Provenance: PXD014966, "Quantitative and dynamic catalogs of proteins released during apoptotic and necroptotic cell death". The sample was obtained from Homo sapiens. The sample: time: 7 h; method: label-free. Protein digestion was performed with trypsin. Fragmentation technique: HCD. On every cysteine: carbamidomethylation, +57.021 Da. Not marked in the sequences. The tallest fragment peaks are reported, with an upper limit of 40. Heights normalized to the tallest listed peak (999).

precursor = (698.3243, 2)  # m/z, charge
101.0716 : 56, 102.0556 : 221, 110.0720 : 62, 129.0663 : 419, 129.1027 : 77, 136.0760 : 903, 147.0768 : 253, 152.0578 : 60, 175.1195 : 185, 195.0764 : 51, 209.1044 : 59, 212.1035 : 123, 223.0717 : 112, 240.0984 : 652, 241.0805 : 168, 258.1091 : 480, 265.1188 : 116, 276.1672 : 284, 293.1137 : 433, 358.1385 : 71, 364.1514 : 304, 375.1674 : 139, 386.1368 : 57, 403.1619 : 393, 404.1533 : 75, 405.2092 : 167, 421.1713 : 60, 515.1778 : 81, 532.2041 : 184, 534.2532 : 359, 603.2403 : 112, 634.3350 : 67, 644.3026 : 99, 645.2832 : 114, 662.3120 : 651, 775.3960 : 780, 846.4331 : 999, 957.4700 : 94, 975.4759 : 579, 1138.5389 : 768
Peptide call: EQYEALQEETR - very strong, 99%
Molecular formula: C58H90N16O24
Matched intensity: 84%
Bond coverage: 9 of 10
Organism: Homo sapiens
Neutral mass: 1394.634 Da
Order taken from the database: E1-Q2
Assigned peaks:
175.1195,y1
276.1672,y2
405.2092,y3
534.2532,y4
662.3120,y5
775.3960,y6
846.4331,y7
975.4759,y8
1138.5389,y9
258.1091,b2
421.1713,b3
644.3026,y5-H2O
645.2832,y5-NH3
957.4700,y8-H2O
240.0984,b2-H2O
241.0805,b2-NH3
403.1619,b3-H2O
532.2041,b4-H2O
603.2403,b5-H2O
102.0556,a1
265.1188,YE-CO internal
293.1137,YE internal
364.1514,YEA internal
101.0716,imm Q
136.0760,imm Y